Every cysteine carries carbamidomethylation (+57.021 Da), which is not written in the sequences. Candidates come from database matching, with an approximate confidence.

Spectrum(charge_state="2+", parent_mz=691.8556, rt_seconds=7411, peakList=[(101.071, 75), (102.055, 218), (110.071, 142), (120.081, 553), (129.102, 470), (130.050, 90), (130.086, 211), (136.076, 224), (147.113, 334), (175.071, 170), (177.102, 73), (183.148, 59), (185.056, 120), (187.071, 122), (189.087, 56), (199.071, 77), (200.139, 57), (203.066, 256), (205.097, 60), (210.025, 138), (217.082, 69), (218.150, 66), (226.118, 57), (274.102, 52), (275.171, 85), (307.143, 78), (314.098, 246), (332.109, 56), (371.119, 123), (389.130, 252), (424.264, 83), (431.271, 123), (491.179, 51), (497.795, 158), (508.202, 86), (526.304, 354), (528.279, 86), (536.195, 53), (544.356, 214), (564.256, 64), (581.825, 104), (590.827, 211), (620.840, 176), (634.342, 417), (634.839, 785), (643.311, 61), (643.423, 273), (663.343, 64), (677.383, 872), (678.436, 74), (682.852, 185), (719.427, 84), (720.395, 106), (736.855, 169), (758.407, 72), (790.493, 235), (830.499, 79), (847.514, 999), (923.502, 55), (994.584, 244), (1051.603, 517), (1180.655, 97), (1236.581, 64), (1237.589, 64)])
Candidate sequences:
1) DSEGFGFVLRGAK - 99%
Chemical formula: C62H95N17O19
Mass error: -1.7 ppm
Bond coverage: 12 of 12
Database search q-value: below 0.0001
From protein: SH3 and multiple ankyrin repeat domains protein 1 (SHANK1, Q9Y566)
Fragment assignments: y1+ 147.113; y2+ 218.150; y3+ 275.171; y4+ 431.271; y5+ 544.356; y6+ 643.423; y7+ 790.493; y8+ 847.514; y8++ 424.264; y9+ 994.584; y9++ 497.795; y10+ 1051.603; y10++ 526.304; y11+ 1180.655; y11++ 590.827; y12++ 634.342; b2+ 203.066; b3+ 332.109; b4+ 389.130; b5+ 536.195; y1-H2O+ 129.102; y1-NH3+ 130.086; y2-H2O+ 200.139; y11-H2O++ 581.825; b2-H2O+ 185.056; b3-H2O+ 314.098; b4-H2O+ 371.119; a2+ 175.071; a5+ 508.202; parent-H2O++ 682.852; internal GF-CO 177.102; internal EG 187.071; internal SE-CO 189.087; internal SE-H2O 199.071; internal GF 205.097; internal SE 217.082; internal SEG 274.102; E immonium 102.055; F immonium 120.081

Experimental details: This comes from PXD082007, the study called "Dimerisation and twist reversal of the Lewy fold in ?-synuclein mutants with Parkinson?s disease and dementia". Sample species: Homo sapiens. Sample conditions: material: brain; extract: sarkosyl-insoluble fraction; clinical group: Parkinson's disease; method: label-free LC-MS/MS, Q Exactive Plus. Protease: trypsin. Acquired with HCD fragmentation.